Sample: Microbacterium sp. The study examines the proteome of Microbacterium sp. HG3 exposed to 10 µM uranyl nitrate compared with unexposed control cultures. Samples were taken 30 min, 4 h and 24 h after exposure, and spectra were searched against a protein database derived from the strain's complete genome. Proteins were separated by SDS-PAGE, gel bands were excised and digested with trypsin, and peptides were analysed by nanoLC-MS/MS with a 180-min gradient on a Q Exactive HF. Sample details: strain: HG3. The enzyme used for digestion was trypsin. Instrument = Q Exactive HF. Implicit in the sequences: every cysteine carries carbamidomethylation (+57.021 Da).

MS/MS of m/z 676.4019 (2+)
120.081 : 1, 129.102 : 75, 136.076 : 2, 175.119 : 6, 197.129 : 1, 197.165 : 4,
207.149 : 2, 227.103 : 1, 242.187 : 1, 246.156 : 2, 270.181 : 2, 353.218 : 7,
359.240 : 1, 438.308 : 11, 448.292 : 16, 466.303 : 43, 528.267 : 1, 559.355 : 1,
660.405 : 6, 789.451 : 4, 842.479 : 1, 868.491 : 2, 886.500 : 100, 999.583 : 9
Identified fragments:
  175.119 y1+
  246.156 y2+
  359.240 y3+
  559.355 y5+
  660.405 y6+
  789.451 y7+
  886.500 y8+
  999.583 y9+
  353.218 b3+
  466.303 b4+
  868.491 y8-H2O+
  448.292 b4-H2O+
  197.129 a2+
  438.308 a4+
  227.103 internal PE
  242.187 internal LK
  528.267 internal PETTV
Candidates: {"(pyro)-QLKLPETTVIAR": "99%"}
Modified residues: cyclisation to pyroglutamate on the N-terminus; Elemental formula: C61H106N16O18; Error: +1.6 ppm; Bond coverage: 8 of 11; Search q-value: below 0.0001; Residues the ladder does not order: Q1-K3, T8-V9